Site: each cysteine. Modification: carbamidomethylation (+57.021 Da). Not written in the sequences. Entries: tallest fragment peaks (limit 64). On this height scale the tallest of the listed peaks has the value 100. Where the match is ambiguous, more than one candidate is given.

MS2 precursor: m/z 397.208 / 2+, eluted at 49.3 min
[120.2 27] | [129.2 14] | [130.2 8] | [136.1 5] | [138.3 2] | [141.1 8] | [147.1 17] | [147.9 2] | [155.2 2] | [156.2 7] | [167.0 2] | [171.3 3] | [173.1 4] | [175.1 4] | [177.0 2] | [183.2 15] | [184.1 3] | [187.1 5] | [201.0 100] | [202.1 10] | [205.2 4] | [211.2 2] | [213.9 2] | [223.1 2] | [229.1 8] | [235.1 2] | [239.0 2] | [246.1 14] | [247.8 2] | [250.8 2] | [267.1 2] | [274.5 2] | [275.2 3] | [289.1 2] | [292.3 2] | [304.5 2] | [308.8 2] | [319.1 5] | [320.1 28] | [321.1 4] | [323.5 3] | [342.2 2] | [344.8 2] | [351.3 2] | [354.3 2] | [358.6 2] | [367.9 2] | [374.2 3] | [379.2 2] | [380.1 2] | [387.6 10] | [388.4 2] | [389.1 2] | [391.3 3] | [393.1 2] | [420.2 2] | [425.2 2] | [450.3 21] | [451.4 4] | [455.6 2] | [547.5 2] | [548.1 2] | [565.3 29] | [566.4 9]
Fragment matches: y1 +K (147.1); y2 +V (246.1); y4 +GF (450.3); y5 +D (565.3); b2 +DL (229.1); b5 +DGF (548.1); a2 (201.0); Imm-F (120.2); y4 isotope (451.4); y5 isotope (566.4)
Possible sequences:
1) DLDGFVK, 0.95
Modified residues: none; Elemental formula: C36H56N8O12; Backbone bonds with an ion: 4 of 6; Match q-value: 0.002; Order taken from the database: D1-L2, G4-F5

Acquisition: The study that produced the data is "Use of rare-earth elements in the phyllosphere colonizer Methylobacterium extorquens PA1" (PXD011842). Source species: Methylorubrum extorquens PA1. Experimental condition: strain: PA1; material: bacterial cells; setting: in planta (Arabidopsis thaliana phyllosphere). Proteins were cut into peptides with trypsin. Acquisition: HCD on Orbitrap Fusion. Expect fragment mass errors of up to 0.5 m/z.